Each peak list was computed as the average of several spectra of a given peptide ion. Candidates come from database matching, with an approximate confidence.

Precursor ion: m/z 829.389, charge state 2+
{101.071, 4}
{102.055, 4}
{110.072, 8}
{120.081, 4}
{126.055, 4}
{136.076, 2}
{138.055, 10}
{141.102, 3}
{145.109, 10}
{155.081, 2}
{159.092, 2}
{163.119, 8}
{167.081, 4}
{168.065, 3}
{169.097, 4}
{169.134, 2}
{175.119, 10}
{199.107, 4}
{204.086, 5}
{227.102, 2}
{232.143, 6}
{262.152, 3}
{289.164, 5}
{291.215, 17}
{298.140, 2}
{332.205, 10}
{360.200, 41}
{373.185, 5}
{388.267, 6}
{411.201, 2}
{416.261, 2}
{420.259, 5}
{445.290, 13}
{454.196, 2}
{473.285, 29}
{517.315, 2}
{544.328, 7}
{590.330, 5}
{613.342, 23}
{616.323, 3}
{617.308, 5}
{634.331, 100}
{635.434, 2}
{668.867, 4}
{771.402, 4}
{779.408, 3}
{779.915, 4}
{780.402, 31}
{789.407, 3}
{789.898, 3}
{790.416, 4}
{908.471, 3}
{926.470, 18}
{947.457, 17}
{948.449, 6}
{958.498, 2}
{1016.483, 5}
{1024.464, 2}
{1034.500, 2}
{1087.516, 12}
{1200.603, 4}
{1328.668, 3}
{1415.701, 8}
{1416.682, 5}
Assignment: (itraq4)-SGALAS(ph)PTDPFQSR
ID confidence: 0.99
Modifications: an iTRAQ 4-plex tag on the N-terminus and phosphorylation on S6; Elemental formula: C65[13C]3H109N19[15N]O26P; Protein match: E3 ubiquitin-protein ligase TRIM47 (Trim47, Q8C0E3); Residues the ladder does not order: P7-D9, P10-Q12
Peaks accounted for: 101.071 immonium Q, 120.081 immonium F, 145.109 whole tag, 175.119 y1, 199.107 int PT, 232.143 b1, 262.152 y2, 289.164 b2, 332.205 a3, 360.200 b3, 373.185 y3-NH3, 445.290 a4, 473.285 b4, 544.328 b5, 613.342 b6-H3PO4, 616.323 y5-H2O, 617.308 y5-NH3, 634.331 y5, 780.402 prec-H3PO4 2+, 926.470 b9-H3PO4, 947.457 y8, 948.449 y8 13C, 1016.483 y9-H3PO4, 1024.464 b9, 1087.516 y10-H3PO4, 1200.603 y11-H3PO4, 1328.668 y13-H3PO4

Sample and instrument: The sample derives from Mus musculus. The experiment used HCD for fragmentation.